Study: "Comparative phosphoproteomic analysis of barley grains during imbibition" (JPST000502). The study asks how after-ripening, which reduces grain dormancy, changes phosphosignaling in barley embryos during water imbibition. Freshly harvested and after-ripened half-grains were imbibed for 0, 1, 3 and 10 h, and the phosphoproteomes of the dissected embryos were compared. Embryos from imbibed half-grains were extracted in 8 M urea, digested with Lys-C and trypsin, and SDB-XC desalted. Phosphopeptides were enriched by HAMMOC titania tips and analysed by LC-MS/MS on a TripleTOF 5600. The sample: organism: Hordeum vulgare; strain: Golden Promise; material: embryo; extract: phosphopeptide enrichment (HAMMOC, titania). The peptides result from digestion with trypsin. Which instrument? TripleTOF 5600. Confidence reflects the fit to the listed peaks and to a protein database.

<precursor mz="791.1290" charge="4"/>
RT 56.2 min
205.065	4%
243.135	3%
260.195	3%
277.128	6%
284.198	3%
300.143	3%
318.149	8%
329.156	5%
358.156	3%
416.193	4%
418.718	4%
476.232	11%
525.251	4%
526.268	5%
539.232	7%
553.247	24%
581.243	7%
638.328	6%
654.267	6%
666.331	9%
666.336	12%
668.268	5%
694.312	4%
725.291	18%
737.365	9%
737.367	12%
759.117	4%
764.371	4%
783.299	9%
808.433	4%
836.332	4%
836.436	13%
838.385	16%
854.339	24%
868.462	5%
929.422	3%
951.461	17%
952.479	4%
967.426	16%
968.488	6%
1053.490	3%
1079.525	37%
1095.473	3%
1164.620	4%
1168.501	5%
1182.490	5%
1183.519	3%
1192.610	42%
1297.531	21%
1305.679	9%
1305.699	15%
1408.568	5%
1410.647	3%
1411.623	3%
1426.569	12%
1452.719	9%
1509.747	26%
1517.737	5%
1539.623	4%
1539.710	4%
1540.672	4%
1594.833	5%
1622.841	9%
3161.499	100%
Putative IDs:
* RGDSHLAVDQLLM[+15.9949]GLLEDSQIADC[+305.0682]LK	90%
PTMs: oxidation on M13 and glutathionylation on C24 | Chemical formula: C130H217N37O48S3 | Calculated monoisotopic mass: 3160.4839 Da | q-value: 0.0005 | Measured neutral mass: 3160.487 Da
Labelled peaks: 205.065 [internal-M[+15.9949]G] | 243.135 [internal-LE] | 260.195 [y2] | 277.128 [b5 2+] | 284.198 [internal-LAV] | 318.149 [internal-LM[+15.9949]G] | 329.156 [b3] | 416.193 [b4] | 418.718 [b8 2+] | 476.232 [b9 2+] | 525.251 [a5] | 539.232 [y7-H2O 2+] | 553.247 [b5] | 666.331 [b6] | 668.268 [y3] | 737.367 [b7] | 783.299 [y4] | 836.332 [y5-H2O] | 836.436 [b8] | 854.339 [y5] | 868.462 [b16 2+] | 951.461 [b9] | 967.426 [y6] | 1079.525 [b10] | 1095.473 [y7] | 1182.490 [y8] | 1192.610 [b11] | 1297.531 [y9] | 1305.699 [b12] | 1408.568 [y10-H2O] | 1426.569 [y10] | 1452.719 [b13] | 1509.747 [b14] | 1594.833 [a15] | 1622.841 [b15] | 3161.499 [parent]